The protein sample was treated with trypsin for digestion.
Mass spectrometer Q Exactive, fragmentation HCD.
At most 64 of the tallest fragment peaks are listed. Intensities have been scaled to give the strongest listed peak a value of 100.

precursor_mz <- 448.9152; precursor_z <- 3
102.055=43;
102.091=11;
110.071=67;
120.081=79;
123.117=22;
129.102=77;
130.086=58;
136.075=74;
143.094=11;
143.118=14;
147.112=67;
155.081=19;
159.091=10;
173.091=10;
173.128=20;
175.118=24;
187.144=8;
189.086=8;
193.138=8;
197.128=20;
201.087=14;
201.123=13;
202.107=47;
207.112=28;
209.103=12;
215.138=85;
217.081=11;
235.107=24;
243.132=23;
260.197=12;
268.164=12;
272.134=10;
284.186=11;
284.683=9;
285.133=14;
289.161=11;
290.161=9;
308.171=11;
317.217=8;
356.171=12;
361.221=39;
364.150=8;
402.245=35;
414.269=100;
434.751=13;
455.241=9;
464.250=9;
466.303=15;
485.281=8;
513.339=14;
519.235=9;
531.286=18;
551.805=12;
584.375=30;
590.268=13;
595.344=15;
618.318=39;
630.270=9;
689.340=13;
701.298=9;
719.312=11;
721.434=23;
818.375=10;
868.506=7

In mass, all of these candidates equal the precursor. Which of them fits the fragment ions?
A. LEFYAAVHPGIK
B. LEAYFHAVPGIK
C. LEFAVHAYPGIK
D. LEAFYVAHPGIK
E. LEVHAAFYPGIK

B, that is, LEAYFHAVPGIK.

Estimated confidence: 0.99
Explained peaks:
immonium E	102.055
immonium H	110.071
immonium F	120.081
y1-18	129.102
y1-17	130.086
immonium Y	136.075
y1	147.112
internal PG	155.081
internal EA-28	173.091
internal VP	197.128
internal EA	201.087
internal AY-28	207.112
internal HA	209.103
a2	215.138
internal AY	235.107
b2	243.132
y2	260.197
internal AVP	268.164
internal FH	285.133
internal HAV	308.171
y3	317.217
internal FHA	356.171
y7^2+	361.221
internal EAY	364.150
y4	414.269
y8^2+	434.751
internal FHAV	455.241
y5	513.339
internal AYFH	519.235
y10^2+	551.805
y6	584.375
y7	721.434
y8	868.506